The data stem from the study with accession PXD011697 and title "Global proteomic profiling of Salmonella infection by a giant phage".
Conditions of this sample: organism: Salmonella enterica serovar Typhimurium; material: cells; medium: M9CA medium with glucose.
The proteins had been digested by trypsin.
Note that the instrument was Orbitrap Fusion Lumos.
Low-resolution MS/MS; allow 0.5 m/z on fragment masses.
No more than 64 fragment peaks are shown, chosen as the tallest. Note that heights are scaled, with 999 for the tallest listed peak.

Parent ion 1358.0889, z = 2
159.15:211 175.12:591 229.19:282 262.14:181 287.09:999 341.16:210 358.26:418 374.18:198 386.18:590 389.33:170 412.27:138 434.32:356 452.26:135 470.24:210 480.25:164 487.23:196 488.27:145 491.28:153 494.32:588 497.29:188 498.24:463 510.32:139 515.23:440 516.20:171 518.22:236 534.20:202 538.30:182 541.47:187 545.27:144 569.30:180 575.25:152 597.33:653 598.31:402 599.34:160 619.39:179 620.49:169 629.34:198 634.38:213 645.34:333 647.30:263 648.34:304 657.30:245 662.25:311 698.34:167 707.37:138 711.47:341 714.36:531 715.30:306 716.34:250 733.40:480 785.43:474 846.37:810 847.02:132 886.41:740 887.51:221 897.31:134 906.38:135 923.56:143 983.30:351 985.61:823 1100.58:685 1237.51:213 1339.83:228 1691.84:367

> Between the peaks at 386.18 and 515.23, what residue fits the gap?
The gap comes to 129.05. The residue that fits is glutamate (E), residue mass 129.04.

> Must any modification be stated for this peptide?
Yes, report oxidation to kynurenine on W8.

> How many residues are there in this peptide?
The peptide has 24 residues.

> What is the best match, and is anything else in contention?
DGNVEFAW(kyn)TPNENHDVTAGYGFDR
Match confidence: fairly high

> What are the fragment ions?
y1+ at 175.12, y4+ at 494.32, y5+ at 657.30, y6+ at 714.36, y7+ at 785.43, y8+ at 886.41, y9+ at 985.61, y10+ at 1100.58, y11+ at 1237.51, y15+ at 1691.84, y15++ at 846.37, b3+ at 287.09, b4+ at 386.18, b5+ at 515.23, b6+ at 662.25, b7+ at 733.40, b8+ at 923.56, b5-H2O+ at 497.29, b5-NH3+ at 498.24, b6-NH3+ at 645.34, b8-NH3+ at 906.38, a5+ at 487.23, a6+ at 634.38, b5+ isotope at 516.20, y6+ isotope at 715.30, y8+ isotope at 887.51

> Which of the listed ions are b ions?
b3, b4, b5, b6, b7 and b8.

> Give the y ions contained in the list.
y1, y4, y5, y6, y7, y8, y9, y10, y11 and y15.

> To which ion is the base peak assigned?
The signal at m/z 287.09 is annotated b3+: the first 3 residues (DGN), charge 1+.